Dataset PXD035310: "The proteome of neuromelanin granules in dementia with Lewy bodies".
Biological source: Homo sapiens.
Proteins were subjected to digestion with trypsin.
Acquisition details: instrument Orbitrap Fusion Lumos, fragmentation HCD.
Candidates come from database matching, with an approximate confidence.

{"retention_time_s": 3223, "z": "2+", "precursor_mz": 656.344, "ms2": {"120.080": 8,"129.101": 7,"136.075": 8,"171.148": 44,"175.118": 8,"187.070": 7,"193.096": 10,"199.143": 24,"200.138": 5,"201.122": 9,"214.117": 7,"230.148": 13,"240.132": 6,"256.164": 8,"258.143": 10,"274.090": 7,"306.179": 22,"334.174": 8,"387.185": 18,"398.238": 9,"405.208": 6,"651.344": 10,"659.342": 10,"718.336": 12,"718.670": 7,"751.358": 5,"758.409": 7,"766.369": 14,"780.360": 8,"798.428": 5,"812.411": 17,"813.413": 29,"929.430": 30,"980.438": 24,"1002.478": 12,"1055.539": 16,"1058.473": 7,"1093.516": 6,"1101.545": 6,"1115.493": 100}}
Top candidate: [Carbamidomethyl]-SLELPFQGAHR, 35%; else anything else, 65%
Fragment ions:
F immonium: 120.080
y_1: 175.118
a_2: 230.148
b_2-H2O: 240.132
b_2: 258.143
b_3: 387.185
y_7: 812.411